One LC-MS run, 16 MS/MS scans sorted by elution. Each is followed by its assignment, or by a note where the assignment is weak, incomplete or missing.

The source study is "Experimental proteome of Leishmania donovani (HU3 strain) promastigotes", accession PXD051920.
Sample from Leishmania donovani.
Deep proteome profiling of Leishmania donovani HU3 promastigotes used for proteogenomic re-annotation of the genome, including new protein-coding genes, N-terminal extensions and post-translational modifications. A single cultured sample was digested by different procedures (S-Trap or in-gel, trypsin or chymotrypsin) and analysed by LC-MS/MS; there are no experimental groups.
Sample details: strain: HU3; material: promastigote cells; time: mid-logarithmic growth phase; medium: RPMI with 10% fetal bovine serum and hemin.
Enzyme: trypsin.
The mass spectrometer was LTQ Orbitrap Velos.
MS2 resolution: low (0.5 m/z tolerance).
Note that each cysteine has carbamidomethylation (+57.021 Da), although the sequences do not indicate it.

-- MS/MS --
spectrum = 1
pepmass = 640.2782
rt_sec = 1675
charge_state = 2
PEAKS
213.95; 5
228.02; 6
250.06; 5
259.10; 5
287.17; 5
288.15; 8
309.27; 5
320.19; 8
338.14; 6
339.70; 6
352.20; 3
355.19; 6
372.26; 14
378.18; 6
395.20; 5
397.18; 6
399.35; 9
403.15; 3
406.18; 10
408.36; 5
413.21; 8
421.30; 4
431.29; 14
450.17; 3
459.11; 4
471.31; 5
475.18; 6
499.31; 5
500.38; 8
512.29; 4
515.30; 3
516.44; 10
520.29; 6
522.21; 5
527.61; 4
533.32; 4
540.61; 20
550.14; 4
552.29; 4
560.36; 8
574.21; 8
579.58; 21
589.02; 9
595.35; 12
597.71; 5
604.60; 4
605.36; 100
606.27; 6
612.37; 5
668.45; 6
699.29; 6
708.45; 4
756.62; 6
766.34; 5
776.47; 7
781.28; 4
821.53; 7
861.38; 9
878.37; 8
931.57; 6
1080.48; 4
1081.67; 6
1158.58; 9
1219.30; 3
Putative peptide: no peptide assigned
Precursor neutral mass: 1278.542 Da

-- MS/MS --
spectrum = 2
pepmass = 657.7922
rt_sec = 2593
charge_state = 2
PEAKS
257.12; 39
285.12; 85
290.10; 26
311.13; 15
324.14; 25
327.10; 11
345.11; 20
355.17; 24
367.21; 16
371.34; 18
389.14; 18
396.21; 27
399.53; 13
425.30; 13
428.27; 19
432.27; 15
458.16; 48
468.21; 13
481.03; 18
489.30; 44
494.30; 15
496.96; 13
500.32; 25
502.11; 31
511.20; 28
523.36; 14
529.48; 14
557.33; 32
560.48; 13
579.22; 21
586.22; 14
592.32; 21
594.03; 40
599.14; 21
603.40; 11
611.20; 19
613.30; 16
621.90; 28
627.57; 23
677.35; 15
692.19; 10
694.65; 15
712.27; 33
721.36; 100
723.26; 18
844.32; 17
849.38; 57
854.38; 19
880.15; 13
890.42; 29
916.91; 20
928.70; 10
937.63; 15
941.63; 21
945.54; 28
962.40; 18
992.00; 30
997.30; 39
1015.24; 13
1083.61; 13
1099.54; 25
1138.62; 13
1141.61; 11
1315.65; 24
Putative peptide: no peptide assigned
Precursor neutral mass: 1313.570 Da

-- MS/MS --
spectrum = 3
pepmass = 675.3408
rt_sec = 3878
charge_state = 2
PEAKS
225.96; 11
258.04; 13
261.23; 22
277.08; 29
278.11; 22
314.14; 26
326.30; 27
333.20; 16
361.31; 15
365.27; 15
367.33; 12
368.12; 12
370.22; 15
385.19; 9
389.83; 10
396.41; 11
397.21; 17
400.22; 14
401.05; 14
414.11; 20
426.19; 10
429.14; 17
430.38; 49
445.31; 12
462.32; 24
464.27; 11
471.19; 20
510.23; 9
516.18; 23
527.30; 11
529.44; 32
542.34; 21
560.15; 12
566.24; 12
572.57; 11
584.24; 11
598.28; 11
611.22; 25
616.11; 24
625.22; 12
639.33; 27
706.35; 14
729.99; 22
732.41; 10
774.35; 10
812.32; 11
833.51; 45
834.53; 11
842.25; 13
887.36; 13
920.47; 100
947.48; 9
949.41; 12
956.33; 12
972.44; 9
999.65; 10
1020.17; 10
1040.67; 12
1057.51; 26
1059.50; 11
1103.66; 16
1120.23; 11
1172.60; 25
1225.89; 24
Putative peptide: unidentified
Precursor neutral mass: 1348.667 Da

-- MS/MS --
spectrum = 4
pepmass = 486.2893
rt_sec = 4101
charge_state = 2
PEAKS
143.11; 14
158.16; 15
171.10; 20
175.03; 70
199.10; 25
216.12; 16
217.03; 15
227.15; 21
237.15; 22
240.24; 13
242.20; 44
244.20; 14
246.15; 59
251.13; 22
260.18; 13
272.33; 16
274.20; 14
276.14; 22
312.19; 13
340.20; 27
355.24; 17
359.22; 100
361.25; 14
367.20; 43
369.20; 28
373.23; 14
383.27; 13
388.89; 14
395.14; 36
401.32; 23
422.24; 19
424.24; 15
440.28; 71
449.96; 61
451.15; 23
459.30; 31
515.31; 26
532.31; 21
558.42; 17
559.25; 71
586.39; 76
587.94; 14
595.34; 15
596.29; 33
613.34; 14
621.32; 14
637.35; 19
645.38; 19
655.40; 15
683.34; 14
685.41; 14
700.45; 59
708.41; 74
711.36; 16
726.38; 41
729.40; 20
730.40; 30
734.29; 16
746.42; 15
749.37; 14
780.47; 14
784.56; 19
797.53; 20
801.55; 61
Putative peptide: GITNVQLAR
How sure: fairly high
Other possibilities: nothing close
Calculated mass: 970.5560 Da; Explained intensity: 41%; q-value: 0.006; Precursor neutral mass: 970.564 Da
Peak labels:
ion	m/z
y3	359.22
y5	586.39
b7-H2O	708.41
y1	175.03
y7	801.55
y2	246.15
y6	700.45
b7	726.38
b6-NH3	596.29
b4-NH3	369.20
y7++	401.32
b8	797.53
b2	171.10
b6-H2O	595.34
b6	613.34
y6-NH3	683.34
a2	143.11
a3	244.20

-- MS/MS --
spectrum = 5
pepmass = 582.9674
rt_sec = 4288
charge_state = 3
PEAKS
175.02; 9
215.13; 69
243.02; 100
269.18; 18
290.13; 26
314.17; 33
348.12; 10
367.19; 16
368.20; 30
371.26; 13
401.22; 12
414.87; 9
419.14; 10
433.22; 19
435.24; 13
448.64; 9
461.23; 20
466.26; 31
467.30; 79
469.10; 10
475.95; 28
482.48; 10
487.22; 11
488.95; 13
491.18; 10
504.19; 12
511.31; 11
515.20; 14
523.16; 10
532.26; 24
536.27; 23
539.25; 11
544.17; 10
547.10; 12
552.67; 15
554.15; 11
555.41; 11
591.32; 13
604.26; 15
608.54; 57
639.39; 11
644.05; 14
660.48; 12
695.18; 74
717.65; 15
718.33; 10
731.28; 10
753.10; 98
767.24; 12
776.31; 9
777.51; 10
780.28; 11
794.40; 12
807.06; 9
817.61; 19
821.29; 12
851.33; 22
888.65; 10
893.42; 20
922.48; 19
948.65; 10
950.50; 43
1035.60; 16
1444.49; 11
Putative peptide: IEAFAAEETAQGRPTR
How sure: fairly high
Other possibilities: nothing close
Calculated mass: 1745.8697 Da; Explained intensity: 36%; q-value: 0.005; Precursor neutral mass: 1745.880 Da
Peak labels:
ion	m/z
b2	243.02
y14++	753.10
a2	215.13
y11++	608.54
b3	314.17
b5	532.26
b4	461.23
y15++	817.61
a4	433.22
y13++	717.65
y12++	644.05
y4-H2O	511.31
y1	175.02

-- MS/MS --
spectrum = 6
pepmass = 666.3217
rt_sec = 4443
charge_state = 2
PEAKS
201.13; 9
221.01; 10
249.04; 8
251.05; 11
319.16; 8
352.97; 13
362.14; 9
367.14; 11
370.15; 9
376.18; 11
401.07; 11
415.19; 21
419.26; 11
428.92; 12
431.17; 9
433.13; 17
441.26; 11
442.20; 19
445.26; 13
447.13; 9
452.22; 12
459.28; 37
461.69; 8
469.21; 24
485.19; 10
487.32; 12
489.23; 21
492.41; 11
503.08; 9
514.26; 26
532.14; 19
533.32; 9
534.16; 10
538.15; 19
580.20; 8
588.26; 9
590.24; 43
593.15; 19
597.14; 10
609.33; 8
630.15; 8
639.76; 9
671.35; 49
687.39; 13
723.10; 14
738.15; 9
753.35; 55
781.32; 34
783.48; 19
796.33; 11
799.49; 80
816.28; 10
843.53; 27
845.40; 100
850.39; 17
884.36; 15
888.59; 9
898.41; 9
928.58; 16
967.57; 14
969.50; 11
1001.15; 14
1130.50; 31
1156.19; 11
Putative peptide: SIYSVNEGNYGK as its M+1 isotope
How sure: low
Other possibilities: SGGGGGNLAGAEQEK (very low)
Precursor neutral mass: 1330.629 Da (M+1 peak)
Peak labels, assuming the first:
ion	m/z
y7	781.32
y10	1130.50
y5	538.15
b4-H2O	433.13
b8	850.39
y9	967.57
y3	367.14
b2	201.13

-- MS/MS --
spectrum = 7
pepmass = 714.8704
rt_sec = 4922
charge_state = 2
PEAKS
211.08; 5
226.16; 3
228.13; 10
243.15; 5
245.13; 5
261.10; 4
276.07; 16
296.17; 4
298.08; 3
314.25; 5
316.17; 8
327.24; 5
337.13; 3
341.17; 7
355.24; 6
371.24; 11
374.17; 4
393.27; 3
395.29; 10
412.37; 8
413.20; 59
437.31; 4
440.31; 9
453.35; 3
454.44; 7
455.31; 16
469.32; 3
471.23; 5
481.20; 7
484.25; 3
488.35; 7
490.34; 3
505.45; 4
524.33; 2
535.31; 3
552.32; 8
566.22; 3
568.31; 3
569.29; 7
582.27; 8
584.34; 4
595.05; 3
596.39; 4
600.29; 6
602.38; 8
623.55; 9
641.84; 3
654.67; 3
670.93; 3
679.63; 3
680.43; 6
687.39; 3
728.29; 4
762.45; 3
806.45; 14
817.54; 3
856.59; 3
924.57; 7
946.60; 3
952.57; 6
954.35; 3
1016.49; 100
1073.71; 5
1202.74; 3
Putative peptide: unknown
Precursor neutral mass: 1427.726 Da

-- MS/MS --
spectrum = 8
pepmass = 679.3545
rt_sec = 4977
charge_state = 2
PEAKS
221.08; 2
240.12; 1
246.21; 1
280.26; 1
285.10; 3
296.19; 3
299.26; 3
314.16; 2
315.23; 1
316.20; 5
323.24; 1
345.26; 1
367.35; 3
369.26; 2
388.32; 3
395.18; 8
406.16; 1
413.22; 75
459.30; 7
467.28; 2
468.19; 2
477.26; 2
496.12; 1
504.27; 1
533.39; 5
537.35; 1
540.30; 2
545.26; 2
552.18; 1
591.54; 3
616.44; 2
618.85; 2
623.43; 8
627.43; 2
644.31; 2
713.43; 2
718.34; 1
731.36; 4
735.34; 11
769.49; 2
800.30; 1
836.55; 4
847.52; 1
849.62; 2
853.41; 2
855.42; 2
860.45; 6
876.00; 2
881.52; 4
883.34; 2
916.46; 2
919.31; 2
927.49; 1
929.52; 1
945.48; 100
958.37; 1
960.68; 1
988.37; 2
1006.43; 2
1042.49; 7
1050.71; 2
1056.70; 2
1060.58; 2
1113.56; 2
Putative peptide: no reliable match
Precursor neutral mass: 1356.694 Da

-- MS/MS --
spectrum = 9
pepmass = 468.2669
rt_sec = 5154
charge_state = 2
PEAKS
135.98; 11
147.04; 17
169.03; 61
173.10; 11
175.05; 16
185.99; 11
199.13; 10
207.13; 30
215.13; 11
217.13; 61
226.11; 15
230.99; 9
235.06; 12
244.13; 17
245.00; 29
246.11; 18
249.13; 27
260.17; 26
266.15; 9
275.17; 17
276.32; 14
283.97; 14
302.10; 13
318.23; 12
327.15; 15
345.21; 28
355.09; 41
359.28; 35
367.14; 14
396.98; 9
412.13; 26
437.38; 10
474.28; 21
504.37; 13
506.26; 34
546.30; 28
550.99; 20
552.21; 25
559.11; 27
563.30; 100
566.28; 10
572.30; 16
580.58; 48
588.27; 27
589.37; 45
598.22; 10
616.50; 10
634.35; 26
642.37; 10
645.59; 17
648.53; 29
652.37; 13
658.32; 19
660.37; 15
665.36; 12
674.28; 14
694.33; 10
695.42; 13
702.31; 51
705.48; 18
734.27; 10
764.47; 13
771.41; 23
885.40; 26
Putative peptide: ETAAGFVLK
How sure: high
Other possibilities: nothing close
Calculated mass: 934.5124 Da; Explained intensity: 30%; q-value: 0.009; Precursor neutral mass: 934.519 Da
Peak labels:
ion	m/z
y5	563.30
b4-H2O	355.09
y3	359.28
y4	506.26
y5-NH3	546.30
y6	634.35
b5-H2O	412.13
y2	260.17
b8-H2O	771.41
b7-H2O	658.32
y7	705.48
y1	147.04
b3	302.10
b2	230.99

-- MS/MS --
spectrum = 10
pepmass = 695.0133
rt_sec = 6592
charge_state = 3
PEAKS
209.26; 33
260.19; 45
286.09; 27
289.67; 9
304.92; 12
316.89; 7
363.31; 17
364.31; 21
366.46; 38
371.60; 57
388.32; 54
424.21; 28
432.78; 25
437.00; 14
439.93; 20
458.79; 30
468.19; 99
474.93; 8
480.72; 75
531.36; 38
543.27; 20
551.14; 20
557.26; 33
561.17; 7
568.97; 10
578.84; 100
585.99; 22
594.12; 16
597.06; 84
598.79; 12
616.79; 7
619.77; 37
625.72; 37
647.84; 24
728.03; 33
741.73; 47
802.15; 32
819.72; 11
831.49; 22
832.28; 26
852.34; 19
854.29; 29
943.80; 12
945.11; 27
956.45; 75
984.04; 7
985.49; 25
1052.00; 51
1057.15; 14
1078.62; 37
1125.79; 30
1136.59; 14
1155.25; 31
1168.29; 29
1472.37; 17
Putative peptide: not identified
Precursor neutral mass: 2082.018 Da

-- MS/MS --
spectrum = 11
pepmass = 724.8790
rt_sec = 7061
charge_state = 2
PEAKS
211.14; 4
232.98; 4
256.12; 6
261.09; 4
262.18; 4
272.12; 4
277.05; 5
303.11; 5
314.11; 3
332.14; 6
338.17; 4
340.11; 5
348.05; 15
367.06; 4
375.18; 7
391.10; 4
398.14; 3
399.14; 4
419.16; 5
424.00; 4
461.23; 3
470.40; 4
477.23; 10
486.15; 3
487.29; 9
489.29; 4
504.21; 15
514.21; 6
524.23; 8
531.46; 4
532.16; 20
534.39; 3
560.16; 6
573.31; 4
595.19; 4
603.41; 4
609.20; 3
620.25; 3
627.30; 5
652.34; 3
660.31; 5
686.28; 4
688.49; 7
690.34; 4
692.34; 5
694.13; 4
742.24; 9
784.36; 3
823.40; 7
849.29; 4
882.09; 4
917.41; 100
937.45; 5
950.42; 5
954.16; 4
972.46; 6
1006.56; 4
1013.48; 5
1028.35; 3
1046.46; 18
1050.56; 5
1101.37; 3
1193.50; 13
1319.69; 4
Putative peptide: AALFEPITEGASSR
How sure: fairly high
Other possibilities: nothing close
Calculated mass: 1447.7307 Da; Explained intensity: 48%; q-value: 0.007; Precursor neutral mass: 1447.743 Da
Peak labels:
ion	m/z
y9	917.41
b5	532.16
y10	1046.46
a5	504.21
y11	1193.50
y5	477.23
b7	742.24
a4	375.18
b5-H2O	514.21
b9	972.46
y3-NH3	332.14
b3	256.12
y7-NH3	690.34

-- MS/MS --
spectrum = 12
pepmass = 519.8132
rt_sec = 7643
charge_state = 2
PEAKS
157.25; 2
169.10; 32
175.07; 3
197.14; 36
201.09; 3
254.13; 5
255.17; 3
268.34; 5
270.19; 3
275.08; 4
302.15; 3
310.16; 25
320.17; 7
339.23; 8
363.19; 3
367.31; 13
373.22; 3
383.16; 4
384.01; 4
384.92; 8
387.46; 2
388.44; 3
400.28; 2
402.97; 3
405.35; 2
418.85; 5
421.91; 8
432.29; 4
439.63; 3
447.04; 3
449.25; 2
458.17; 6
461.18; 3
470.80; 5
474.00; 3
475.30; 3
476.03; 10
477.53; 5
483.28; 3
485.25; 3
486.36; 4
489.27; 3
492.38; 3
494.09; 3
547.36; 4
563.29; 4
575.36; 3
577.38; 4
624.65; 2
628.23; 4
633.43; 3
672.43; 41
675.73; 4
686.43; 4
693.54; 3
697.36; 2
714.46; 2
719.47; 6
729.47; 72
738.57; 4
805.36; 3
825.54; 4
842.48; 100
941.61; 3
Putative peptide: APVVVAPVMR
How sure: very low
Other possibilities: PVPQVIMVR (very low)
Precursor neutral mass: 1037.612 Da
Peak labels, assuming the first:
ion	m/z
y6	672.43
b2	169.10
b4	367.31
a4	339.23
b3	268.34
y1	175.07
y1-H2O	157.25
y3	405.35

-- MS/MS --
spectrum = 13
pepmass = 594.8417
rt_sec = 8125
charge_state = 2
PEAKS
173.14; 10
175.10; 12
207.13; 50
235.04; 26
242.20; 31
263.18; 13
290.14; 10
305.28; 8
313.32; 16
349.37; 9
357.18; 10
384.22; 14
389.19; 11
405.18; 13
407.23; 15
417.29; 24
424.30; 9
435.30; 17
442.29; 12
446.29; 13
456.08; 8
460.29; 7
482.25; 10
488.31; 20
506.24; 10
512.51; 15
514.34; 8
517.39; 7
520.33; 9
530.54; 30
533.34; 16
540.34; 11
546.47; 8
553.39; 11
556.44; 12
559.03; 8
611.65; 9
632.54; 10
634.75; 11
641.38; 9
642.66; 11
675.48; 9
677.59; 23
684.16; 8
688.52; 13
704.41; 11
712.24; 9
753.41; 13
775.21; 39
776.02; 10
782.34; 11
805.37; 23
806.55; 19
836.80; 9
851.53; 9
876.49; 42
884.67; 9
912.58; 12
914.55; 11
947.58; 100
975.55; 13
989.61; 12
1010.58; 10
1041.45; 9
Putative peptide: LQAAQFLLER
How sure: fairly high
Other possibilities: nothing close
Calculated mass: 1187.6663 Da; Explained intensity: 34%; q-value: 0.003; Precursor neutral mass: 1187.669 Da
Peak labels:
ion	m/z
y8	947.58
y7	876.49
b2	242.20
y4	530.54
y3	417.29
y6	805.37
y5	677.59
b3	313.32
b5 or y4-H2O	512.51
b4	384.22
y1	175.10
b6-H2O	641.38

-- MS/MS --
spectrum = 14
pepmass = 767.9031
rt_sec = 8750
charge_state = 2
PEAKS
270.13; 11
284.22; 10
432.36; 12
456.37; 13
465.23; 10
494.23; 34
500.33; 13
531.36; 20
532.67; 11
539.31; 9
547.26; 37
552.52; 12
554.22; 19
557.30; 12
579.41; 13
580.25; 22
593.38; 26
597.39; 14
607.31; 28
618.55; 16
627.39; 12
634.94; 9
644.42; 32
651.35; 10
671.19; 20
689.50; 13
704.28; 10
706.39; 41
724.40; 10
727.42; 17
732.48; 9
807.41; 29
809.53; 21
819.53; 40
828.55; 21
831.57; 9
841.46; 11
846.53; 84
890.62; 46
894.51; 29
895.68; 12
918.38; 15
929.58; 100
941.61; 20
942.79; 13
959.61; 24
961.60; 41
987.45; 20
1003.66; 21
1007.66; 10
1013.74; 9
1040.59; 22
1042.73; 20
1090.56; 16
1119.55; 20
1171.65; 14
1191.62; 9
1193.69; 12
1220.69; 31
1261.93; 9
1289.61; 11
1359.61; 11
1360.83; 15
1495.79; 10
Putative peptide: SAGVTCIPGFIGEVK
How sure: fairly high
Other possibilities: nothing close
Calculated mass: 1533.7861 Da; Explained intensity: 21%; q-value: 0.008; Precursor neutral mass: 1533.792 Da
Peak labels:
ion	m/z
y8	846.53
y11	1220.69
y9	959.61
y8-H2O	828.55
y10	1119.55
y9-H2O	941.61
b7	689.50
y9-H2O isotope	942.79
y4	432.36
b13	1289.61
y14++	724.40
y7-NH3	732.48

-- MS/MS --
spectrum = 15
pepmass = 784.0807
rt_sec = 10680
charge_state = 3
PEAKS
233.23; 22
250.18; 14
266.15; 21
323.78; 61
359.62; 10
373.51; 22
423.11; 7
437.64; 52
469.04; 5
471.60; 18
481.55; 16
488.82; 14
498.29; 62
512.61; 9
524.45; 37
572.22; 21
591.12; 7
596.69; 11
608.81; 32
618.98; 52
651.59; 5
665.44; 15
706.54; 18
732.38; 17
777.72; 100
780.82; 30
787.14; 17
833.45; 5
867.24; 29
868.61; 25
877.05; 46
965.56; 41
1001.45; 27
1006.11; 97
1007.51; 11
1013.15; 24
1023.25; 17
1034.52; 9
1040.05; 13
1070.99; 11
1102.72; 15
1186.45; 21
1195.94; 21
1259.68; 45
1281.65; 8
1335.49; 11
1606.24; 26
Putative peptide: no peptide assigned
Precursor neutral mass: 2349.220 Da

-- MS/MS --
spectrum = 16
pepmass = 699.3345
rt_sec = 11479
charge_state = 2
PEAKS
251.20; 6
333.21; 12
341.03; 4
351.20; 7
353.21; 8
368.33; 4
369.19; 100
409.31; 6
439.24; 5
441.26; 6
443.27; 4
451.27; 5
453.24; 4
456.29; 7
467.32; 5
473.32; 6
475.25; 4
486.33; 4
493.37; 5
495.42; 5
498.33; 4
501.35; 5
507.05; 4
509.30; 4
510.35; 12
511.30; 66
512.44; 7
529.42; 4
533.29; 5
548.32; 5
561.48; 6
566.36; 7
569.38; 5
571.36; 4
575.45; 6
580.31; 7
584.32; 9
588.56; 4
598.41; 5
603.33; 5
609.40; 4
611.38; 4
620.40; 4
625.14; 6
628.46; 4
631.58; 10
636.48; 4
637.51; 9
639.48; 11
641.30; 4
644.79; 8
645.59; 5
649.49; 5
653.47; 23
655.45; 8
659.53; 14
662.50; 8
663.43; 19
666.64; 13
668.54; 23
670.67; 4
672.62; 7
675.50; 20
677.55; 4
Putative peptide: unassigned
Precursor neutral mass: 1396.654 Da